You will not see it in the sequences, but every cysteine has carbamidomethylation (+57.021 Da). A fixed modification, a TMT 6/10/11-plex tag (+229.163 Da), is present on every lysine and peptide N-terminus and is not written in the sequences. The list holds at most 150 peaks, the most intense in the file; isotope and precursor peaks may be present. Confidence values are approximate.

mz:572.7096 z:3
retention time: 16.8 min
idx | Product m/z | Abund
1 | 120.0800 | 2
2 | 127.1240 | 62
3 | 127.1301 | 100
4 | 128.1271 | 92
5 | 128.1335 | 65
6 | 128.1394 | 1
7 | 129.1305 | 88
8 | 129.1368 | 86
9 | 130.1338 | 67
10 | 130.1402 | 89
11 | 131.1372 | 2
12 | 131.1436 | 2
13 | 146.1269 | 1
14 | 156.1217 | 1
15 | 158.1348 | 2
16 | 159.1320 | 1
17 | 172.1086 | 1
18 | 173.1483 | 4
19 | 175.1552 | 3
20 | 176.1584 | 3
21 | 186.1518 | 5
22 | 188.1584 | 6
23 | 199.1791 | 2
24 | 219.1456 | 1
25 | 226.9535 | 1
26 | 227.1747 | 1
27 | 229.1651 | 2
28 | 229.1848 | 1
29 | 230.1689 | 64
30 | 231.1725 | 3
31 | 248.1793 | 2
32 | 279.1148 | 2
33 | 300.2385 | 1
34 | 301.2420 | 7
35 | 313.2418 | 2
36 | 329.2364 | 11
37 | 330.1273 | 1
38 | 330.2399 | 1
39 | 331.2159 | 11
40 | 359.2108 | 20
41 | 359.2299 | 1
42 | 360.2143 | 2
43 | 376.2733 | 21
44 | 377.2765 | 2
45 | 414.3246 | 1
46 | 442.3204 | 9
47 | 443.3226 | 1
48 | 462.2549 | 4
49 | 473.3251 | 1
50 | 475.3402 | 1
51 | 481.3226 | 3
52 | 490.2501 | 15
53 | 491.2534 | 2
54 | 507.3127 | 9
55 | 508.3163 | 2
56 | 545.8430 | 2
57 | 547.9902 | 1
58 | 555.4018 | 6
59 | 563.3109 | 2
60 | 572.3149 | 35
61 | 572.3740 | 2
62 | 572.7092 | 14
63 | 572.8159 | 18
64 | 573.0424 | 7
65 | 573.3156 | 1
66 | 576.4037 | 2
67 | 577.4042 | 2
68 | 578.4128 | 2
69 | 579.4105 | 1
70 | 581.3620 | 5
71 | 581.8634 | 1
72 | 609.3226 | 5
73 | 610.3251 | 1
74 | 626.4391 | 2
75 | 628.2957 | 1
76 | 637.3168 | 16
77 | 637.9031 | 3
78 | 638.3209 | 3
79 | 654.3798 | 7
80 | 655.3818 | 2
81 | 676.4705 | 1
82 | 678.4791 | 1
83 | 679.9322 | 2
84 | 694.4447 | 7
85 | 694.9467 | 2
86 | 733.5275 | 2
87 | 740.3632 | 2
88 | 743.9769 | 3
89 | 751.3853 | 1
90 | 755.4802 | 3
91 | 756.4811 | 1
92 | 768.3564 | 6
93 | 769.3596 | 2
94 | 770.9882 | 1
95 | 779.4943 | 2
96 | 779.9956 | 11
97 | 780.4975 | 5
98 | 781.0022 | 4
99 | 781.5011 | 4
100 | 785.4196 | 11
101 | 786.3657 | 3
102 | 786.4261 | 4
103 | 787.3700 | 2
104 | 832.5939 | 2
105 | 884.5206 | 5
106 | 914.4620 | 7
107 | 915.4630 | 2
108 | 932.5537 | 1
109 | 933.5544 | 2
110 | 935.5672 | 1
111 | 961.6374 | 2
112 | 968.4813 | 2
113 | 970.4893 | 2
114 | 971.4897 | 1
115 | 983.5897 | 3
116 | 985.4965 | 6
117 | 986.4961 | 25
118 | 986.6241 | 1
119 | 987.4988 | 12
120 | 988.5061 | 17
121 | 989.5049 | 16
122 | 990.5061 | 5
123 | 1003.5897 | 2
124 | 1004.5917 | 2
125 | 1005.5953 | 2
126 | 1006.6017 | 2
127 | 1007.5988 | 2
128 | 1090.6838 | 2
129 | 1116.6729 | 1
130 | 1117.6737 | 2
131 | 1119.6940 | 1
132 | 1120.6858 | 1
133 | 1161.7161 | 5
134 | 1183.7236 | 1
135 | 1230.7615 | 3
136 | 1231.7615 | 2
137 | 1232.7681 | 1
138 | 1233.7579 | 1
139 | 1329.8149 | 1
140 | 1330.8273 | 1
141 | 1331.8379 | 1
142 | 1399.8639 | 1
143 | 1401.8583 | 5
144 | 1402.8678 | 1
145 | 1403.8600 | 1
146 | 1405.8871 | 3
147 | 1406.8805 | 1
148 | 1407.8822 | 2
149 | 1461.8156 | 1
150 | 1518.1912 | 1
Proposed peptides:
#1 VLIAEEVKK (confidence 0.99)
Formula: C71[13C]12H145N14[15N]3O20; Calculated mass: 1715.1165 Da; Precursor error: -5.6 ppm; Cleavages seen: 8 of 8; Precursor neutral mass: 1715.107 Da
Fragment ions: [(127.1240, "reporter ion"), (127.1301, "reporter ion"), (128.1271, "reporter ion"), (128.1335, "reporter ion"), (128.1394, "reporter ion"), (129.1305, "reporter ion"), (129.1368, "reporter ion"), (130.1338, "reporter ion"), (130.1402, "reporter ion"), (131.1372, "reporter ion"), (131.1436, "reporter ion"), (230.1689, "whole tag"), (231.1725, "whole tag isotope"), (301.2420, "a1+"), (329.2364, "b1+"), (330.1273, "AEE internal"), (330.2399, "b1+ isotope"), (376.2733, "y1+"), (377.2765, "y1+ isotope"), (414.3246, "a2+"), (442.3204, "b2+"), (443.3226, "b2+ isotope"), (481.3226, "y4++"), (545.8430, "y5++"), (555.4018, "b3+"), (572.7092, "precursor+++"), (573.0424, "precursor+++ isotope"), (581.3620, "y6++"), (581.8634, "y6++ isotope"), (626.4391, "b4+"), (637.9031, "y7++"), (694.4447, "y8++"), (694.9467, "y8++ isotope"), (733.5275, "y2+"), (755.4802, "b5+"), (756.4811, "b5+ isotope"), (832.5939, "y3+"), (884.5206, "b6+"), (961.6374, "y4+"), (983.5897, "b7+"), (1090.6838, "y5+"), (1161.7161, "y6+")]

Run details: Protease for the digest: trypsin. Fragmentation was carried out by HCD.